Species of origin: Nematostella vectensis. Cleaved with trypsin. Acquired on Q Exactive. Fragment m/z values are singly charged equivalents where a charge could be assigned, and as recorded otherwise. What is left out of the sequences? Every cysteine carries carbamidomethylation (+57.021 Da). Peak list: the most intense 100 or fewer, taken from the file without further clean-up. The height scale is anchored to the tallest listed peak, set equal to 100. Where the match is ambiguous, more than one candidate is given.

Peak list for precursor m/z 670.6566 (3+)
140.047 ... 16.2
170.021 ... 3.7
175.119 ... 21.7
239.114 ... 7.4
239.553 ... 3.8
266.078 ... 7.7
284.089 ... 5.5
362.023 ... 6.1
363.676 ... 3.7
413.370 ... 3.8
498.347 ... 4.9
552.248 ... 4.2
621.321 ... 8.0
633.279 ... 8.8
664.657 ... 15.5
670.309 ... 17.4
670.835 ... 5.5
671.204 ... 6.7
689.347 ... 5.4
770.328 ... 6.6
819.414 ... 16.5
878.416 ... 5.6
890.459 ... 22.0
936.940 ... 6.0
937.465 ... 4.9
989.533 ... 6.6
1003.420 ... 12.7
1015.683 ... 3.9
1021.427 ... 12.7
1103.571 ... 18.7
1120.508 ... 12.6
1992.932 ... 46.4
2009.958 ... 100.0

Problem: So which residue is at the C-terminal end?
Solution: It is arginine (R).

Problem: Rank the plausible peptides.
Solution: HTQEHHHNVATVESLDR
Match probability: 0.99
Alternatives: none close

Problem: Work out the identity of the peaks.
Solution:
2009.958: prec
890.459: y8
175.119: y1
1103.571: y10
819.414: y7
664.657: prec-H2O³⁺
1003.420: b8-H2O
1021.427: b8
1120.508: b9
633.279: b5
239.114: b2
989.533: y9
770.328: b6
936.940: y16²⁺
689.347: y12²⁺
552.248: b9-NH3²⁺

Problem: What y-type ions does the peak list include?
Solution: y1, y7, y8, y9, y10, y12 and y16.

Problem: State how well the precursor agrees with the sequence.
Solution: Expected m/z 670.6561; deviation +0.8 ppm.